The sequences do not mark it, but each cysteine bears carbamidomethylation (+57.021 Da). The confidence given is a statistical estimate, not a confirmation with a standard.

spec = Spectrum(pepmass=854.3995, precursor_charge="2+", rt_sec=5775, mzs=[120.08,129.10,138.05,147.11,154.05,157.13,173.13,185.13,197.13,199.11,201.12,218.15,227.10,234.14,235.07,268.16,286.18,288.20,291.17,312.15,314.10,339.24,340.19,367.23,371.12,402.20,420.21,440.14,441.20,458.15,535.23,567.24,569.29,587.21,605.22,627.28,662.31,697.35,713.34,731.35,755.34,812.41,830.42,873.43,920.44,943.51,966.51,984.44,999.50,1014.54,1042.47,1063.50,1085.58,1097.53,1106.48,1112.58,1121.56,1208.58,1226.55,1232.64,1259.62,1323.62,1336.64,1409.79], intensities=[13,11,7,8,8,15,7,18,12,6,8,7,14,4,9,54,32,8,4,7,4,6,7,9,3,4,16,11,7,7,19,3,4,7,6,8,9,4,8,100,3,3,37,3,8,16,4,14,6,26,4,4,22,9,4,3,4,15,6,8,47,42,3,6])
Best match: ESDGSFAAIVPVDEGSK
Probability: 0.90
Calculated mass: 1706.7999 Da; Intensity explained: 42%; Bonds covered: 11 of 16; Source protein: GRIN (MEDL_47377, A0A8S3TM85); Measured neutral mass: 1706.784 Da; Order not shown by the fragments: E1-S5, P11-V12
Peak assignments:
y1: 147.11
y2: 234.14
y3: 291.17
y4: 420.21
y5: 535.23
y7: 731.35
y8: 830.42
y9: 943.51
y10: 1014.54
y11: 1085.58
y12: 1232.64
y1-18: 129.10
y4-18: 402.20
y7-18: 713.34
y8-18: 812.41
b3-18: 314.10
b4-18: 371.12
b5-18: 458.15
b6-18: 605.22
internal PVD: 312.15
internal PVDE: 441.20
immonium F: 120.08

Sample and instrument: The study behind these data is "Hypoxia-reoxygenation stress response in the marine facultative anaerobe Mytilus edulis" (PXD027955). Organism(s): Mytilus edulis. Experimental condition: material: digestive gland mitochondria; extract: phosphoprotein enrichment; treatment: hypoxia-reoxygenation (10 min anoxia, 15 min reoxygenation). Digestion protease: trypsin. Instrument used: Q Exactive.